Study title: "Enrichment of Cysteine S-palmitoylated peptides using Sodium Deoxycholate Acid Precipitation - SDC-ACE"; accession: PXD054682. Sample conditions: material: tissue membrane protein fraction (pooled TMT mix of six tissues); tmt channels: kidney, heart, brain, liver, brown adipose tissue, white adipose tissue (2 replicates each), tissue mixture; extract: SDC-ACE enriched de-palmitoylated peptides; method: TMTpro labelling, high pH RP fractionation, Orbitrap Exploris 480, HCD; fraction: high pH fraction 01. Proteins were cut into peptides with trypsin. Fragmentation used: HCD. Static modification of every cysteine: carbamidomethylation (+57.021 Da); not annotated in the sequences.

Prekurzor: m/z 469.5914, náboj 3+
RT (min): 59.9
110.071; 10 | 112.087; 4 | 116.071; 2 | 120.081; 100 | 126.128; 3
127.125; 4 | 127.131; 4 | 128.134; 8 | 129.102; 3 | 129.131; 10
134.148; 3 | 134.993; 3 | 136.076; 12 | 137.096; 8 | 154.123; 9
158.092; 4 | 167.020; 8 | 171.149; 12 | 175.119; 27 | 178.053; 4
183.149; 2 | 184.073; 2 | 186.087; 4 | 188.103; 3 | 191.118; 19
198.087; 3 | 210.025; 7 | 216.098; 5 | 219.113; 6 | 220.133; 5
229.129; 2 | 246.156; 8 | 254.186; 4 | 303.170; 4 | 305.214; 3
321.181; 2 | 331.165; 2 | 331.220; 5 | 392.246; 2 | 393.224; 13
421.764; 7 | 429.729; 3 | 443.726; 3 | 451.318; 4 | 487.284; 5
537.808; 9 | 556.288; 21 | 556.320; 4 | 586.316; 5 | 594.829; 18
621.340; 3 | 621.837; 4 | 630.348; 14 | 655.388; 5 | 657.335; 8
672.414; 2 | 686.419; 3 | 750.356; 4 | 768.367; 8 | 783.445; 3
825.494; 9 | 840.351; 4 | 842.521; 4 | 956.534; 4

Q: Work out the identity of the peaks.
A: {"y1": 175.119, "y2": 331.220, "y5": 672.414, "y7": 842.521, "y7²⁺": 421.764, "y8²⁺": 487.284, "y9²⁺": 537.808, "y10²⁺": 594.829, "y11²⁺": 630.348, "b2": 219.113, "y1-NH3": 158.092, "y4-NH3": 556.320, "y5-NH3": 655.388, "y7-NH3": 825.494, "y8-NH3": 956.534, "y10-NH3²⁺": 586.316, "y11-H2O²⁺": 621.340, "y11-NH3²⁺": 621.837, "a2": 191.118, "int. AN": 186.087, "int. NT-CO": 188.103, "int. NT-H2O": 198.087, "int. NT": 216.098, "imm R-NH3": 112.087, "imm F": 120.081}

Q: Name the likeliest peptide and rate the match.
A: FANTMGLVIERR 99%

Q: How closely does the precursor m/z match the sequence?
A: Against the calculated m/z of 469.5906, the error is +1.7 ppm.

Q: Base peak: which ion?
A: The peak at m/z 120.081 is imm F: the immonium ion of phenylalanine.